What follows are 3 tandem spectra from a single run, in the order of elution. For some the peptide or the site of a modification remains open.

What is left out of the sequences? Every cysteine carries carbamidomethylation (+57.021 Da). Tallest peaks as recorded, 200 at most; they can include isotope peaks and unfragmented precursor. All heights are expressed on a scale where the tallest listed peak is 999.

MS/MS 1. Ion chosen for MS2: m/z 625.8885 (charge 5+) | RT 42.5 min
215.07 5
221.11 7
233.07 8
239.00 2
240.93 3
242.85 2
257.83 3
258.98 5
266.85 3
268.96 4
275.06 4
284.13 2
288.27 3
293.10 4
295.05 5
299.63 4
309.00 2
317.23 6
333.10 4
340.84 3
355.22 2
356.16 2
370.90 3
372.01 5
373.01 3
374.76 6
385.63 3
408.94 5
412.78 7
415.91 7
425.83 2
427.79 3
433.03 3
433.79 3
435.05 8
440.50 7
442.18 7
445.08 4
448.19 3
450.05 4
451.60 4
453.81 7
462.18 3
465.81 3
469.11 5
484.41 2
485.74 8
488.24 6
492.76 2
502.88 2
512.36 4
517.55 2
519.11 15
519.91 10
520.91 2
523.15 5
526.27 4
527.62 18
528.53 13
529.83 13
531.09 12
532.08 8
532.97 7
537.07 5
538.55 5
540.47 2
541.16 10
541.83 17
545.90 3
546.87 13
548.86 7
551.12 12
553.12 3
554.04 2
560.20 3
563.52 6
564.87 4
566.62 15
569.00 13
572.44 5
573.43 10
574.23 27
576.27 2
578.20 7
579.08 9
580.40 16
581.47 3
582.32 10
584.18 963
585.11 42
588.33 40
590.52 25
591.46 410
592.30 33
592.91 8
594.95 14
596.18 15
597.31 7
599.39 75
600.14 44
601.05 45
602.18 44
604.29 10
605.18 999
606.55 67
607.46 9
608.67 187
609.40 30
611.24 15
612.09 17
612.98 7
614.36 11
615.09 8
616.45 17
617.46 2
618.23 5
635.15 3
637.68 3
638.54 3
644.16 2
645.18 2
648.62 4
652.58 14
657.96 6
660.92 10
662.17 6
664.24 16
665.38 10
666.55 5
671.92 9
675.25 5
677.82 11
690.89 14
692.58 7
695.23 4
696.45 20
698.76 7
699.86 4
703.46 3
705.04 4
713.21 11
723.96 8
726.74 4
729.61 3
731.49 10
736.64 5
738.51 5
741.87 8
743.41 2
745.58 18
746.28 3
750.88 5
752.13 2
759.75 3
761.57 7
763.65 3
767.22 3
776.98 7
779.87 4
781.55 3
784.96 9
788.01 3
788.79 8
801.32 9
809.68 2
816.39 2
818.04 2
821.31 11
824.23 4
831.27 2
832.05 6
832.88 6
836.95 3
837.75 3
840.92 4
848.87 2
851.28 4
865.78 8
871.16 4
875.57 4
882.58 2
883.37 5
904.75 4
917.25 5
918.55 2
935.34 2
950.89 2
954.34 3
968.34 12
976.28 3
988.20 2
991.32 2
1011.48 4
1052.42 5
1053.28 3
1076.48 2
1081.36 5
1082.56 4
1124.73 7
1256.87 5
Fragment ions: no ion series assigned
Ranked matches: not identified

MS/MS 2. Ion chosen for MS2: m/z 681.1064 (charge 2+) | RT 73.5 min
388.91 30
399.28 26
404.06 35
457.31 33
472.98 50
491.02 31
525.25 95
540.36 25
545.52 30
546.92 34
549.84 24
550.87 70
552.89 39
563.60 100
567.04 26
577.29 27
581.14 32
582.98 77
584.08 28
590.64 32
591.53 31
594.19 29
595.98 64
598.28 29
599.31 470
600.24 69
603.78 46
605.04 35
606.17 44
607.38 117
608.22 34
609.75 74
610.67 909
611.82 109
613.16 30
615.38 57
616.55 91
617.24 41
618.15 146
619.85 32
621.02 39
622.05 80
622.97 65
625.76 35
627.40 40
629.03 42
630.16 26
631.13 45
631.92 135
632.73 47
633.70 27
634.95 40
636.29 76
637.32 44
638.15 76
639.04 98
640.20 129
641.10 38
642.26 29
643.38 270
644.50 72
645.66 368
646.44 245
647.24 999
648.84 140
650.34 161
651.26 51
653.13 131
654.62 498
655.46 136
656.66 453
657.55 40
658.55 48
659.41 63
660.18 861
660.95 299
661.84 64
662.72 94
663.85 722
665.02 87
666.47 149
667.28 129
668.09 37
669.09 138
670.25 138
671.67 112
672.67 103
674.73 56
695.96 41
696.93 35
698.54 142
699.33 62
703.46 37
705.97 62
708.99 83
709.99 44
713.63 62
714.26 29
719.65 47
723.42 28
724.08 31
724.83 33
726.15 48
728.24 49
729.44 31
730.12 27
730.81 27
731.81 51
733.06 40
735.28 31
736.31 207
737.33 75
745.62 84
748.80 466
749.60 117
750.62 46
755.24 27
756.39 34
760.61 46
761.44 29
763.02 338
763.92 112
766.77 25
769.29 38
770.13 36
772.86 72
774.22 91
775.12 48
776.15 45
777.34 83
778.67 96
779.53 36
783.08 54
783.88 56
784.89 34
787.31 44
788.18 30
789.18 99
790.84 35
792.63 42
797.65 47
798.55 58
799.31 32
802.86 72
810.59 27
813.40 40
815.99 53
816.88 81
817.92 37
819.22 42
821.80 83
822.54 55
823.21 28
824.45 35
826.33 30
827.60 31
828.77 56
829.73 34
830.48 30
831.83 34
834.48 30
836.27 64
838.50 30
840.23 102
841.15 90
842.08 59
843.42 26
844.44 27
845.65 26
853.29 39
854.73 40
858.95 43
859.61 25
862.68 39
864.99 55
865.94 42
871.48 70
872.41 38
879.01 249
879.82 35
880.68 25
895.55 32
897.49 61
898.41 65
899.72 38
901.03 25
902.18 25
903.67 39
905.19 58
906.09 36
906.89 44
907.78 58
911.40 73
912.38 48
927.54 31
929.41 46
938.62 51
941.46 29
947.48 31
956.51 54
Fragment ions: no ion series assigned
Ranked matches: unassigned

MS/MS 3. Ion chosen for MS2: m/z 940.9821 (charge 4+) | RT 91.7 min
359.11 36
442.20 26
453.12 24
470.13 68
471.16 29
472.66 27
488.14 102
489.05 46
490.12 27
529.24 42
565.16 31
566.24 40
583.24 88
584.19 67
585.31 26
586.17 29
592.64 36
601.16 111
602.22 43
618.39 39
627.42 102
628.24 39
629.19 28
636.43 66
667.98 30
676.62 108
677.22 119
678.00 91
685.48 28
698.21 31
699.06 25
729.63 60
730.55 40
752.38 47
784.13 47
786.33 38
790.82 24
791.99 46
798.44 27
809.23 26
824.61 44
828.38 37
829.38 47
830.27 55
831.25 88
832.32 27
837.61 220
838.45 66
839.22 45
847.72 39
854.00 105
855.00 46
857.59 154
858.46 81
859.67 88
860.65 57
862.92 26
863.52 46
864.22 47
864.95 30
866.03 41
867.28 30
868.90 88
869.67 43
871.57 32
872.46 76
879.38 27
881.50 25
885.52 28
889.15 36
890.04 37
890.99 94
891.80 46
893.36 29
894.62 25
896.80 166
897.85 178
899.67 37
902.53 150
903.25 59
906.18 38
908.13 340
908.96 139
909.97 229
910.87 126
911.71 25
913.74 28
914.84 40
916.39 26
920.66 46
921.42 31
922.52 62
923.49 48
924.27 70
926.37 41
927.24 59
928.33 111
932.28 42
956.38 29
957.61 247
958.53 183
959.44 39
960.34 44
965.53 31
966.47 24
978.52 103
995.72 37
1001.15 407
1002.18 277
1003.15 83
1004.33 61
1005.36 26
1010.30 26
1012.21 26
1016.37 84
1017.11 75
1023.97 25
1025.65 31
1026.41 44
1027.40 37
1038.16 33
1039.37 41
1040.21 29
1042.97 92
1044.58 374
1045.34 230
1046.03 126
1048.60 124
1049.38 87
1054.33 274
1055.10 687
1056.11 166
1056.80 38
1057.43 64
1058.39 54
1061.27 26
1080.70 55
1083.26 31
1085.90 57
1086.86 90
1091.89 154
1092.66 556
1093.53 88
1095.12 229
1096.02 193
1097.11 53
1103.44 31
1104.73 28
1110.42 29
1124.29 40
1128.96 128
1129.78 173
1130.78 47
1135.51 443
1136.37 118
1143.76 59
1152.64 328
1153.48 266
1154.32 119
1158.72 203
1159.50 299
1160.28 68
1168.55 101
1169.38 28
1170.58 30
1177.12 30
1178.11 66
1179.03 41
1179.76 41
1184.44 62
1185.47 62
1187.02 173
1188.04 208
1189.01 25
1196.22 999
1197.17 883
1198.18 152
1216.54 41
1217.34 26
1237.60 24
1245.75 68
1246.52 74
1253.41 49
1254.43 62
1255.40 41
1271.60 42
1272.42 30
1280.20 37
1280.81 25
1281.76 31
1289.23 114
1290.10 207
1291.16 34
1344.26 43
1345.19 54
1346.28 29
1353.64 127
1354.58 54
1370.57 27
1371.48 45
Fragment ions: 359.11 b4 | 488.14 b5 | 583.24 b6-H2O | 601.16 b6 | 602.22 b6 M+1 | 829.38 b8 | 837.61 b16²⁺ | 857.59 y13²⁺ | 908.13 y14²⁺ | 957.61 y15²⁺ | 978.52 y25³⁺ | 1001.15 y16²⁺ | 1044.58 y17²⁺ | 1095.12 y18²⁺ | 1152.64 y19²⁺ | 1196.22 y20²⁺ | 1271.60 b12 | 1272.42 b12 M+1 | 1289.23 y22²⁺ | 1353.64 b13-NH3 or y23²⁺
Ranked matches:
  SSIAELNNNIQSVSDTSSVTFQYLTLLKDMWKK [high, 99%]
Modifications: none | Formula: C166H266N42O55S

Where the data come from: Protease: trypsin. Fragmentation technique: CID. Fragment m/z values are accurate only to about 0.5.